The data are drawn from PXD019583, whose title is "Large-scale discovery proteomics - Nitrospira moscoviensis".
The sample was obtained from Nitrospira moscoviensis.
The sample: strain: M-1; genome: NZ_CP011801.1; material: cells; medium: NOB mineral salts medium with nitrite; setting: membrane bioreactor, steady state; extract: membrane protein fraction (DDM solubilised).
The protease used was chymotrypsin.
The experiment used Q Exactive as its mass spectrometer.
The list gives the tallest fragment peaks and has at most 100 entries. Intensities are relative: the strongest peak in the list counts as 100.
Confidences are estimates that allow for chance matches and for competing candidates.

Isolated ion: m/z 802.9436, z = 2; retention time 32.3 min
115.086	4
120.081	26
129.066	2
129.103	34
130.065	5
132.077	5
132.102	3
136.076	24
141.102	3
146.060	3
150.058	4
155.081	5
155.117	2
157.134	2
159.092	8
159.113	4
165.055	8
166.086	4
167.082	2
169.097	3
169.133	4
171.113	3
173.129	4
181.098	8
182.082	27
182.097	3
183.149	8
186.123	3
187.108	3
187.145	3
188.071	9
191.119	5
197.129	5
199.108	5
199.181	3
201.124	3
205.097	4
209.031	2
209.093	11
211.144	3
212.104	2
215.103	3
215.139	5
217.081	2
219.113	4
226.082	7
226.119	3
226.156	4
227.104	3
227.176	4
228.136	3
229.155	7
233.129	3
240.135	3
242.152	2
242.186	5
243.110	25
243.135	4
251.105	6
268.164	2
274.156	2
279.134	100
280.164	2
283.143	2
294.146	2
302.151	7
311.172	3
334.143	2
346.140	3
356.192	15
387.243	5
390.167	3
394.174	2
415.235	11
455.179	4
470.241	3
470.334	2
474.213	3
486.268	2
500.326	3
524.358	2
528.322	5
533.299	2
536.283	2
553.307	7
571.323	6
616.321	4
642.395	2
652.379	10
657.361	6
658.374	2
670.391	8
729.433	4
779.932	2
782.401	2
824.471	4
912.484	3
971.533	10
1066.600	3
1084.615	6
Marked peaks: 279.134 [y2] | 182.082 [y1] | 120.081 [immonium F] | 243.110 [b2] | 136.076 [immonium Y] | 356.192 [b3] | 209.093 [internal EP-H2O] | 415.235 [internal PGFL] | 652.379 [b6-H2O] | 971.533 [b9] | 670.391 [b6] | 553.307 [b5-H2O] | 226.082 [b2-NH3] | 302.151 [internal PGF] | 1084.615 [b10] | 657.361 [internal PGFLIE] | 571.323 [b5] | 155.081 [internal PG] | 215.139 [internal IE-CO] | 197.129 [internal VP] | 528.322 [internal PGFLI] | 242.186 [internal IK] | 199.108 [internal EP-CO] | 243.135 [internal IE] | 824.471 [b8] | 169.133 [internal VP-CO] | 227.176 [internal LI] | 205.097 [internal GF] | 159.113 [internal SV-CO] | 199.181 [internal LI-CO] | 187.108 [internal SV] | 390.167 [y3-H2O] | 169.097 [internal SV-H2O] | 1066.600 [b10-H2O] | 227.104 [internal EP] | 486.268 [b9 2+] | 242.152 [internal QI] | 642.395 [a6]
Assignment: NQIKSVPGFLIEPY (99%)
Mods: none
Formula: C76H117N17O21
Error: +7.3 ppm
Bond coverage: 9 of 13
Protein: Alginate export domain-containing protein (NITMOv2_4425, A0A0K2GIM6)
Precursor neutral mass: 1603.873 Da
Stretches of unproven order: N1-Q2, K4-S5, P7-G8, I11-E12